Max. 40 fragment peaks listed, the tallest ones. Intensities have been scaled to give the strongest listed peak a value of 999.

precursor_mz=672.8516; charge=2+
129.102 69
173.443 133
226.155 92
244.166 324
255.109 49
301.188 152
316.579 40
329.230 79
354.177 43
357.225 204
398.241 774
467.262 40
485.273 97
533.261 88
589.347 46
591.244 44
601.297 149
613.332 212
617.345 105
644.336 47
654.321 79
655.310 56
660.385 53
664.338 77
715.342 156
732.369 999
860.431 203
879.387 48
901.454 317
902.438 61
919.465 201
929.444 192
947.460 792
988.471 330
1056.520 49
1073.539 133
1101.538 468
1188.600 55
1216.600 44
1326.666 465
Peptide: RSIPYDQSPGPK
Assignment confidence: very strong, 99%
Elemental formula: C59H93N17O19 | Precursor error: +3.9 ppm | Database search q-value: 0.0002 | Protein match: Growth hormone-inducible transmembrane protein (GHITM, Q9H3K2) | Position in protein: 178-189 | Organism: Homo sapiens
Fragment matches: b6 at 732.37; b8 at 947.46; y4 at 398.24; b10 at 1101.54; y9 at 988.47; y2 at 244.17; y6 at 613.33; b3 at 357.23; b7 at 860.43; a8 at 919.47; b8-H2O at 929.44; b6-NH3 at 715.34; y3 at 301.19; a10 at 1073.54; b5 at 617.35; y5 at 485.27; y2-H2O at 226.16; a3 at 329.23; precursor-NH3 2+ at 664.34; y1-H2O at 129.10; y11 at 1188.60; a5 at 589.35; int. PYDQS at 591.24; y5-H2O at 467.26

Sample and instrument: Source organism: Homo sapiens. Cryomilled cells lysed in IGEPAL buffer; HLA-I complexes captured with W6/32 antibody, eluted with 10% acetic acid, RP-HPLC fractionated into 48 fractions concatenated to 10; nanoLC C18 Orbitrap Fusion DDA, HCD, no enzyme. The peptides were not produced by a protease digestion step. The instrument used was Orbitrap Fusion.